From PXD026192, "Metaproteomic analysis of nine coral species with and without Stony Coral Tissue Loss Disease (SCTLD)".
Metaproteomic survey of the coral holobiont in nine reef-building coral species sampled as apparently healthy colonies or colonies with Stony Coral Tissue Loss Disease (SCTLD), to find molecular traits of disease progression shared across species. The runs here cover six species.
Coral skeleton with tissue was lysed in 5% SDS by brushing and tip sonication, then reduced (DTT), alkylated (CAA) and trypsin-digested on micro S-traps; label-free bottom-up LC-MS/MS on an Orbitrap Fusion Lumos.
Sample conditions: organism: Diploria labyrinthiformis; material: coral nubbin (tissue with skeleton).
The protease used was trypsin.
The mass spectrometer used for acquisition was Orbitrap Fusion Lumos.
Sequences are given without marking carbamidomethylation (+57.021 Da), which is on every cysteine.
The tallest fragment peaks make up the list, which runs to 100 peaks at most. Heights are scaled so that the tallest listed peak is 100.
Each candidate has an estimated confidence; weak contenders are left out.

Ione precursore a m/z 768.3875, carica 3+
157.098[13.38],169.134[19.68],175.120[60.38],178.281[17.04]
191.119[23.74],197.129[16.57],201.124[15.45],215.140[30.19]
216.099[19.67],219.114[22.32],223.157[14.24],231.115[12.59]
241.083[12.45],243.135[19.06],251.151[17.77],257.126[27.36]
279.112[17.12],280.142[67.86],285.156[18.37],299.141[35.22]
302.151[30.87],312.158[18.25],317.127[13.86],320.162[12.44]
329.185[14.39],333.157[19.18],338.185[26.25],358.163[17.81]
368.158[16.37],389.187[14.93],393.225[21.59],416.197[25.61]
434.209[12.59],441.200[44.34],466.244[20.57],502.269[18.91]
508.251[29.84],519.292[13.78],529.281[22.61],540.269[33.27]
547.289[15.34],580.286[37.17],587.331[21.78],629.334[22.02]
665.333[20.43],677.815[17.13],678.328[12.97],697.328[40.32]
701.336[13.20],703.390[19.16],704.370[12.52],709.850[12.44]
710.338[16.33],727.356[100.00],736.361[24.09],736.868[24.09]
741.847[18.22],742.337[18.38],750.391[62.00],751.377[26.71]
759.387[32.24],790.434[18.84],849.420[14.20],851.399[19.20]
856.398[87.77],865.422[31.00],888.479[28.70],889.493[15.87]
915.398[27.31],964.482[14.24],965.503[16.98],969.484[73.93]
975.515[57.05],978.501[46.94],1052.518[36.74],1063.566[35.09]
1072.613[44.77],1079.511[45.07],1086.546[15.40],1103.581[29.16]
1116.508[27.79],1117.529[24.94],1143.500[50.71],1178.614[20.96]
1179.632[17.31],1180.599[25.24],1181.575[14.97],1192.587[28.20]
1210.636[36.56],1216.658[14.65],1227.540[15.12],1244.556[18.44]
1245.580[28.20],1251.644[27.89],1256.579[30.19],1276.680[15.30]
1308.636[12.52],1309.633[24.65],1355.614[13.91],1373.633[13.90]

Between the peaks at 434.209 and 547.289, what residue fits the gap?
Here the gap is 113.080, a match for leucine or isoleucine (L/I) with its residue mass of 113.084.

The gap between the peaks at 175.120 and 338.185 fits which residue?
The gap comes to 163.065. The residue that fits is tyrosine (Y), residue mass 163.063.

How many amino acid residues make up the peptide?
The peptide has 19 residues.

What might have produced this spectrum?
FANTLVGVQQEM[Oxidation]LEFNQYR
How sure: very likely

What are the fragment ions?
y_1 175.120 | y_2 338.185 | y_3 466.244 | y_4 580.286 | y_5 727.356 | y_6 856.398 | y_7 969.484 | y_8 1116.508 | y_9 1245.580 | y_10 1373.633 | b_2 219.114 | b_3 333.157 | b_4 434.209 | b_5 547.289 | b_7 703.390 | y_5-NH3 710.338 | y_8-CH4SO 1052.518 | y_9-H2O 1227.540 | y_10-H2O 1355.614 | y_11-H2O²⁺ 742.337 | b_4-H2O 416.197 | b_5-H2O 529.281 | b_6-NH3 629.334 | a_2 191.119 | a_5 519.292 | int(GVQ) 285.156 | int(NTL) 329.185

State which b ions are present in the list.
b2, b3, b4, b5 and b7.

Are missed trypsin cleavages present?
Missed sites: 0.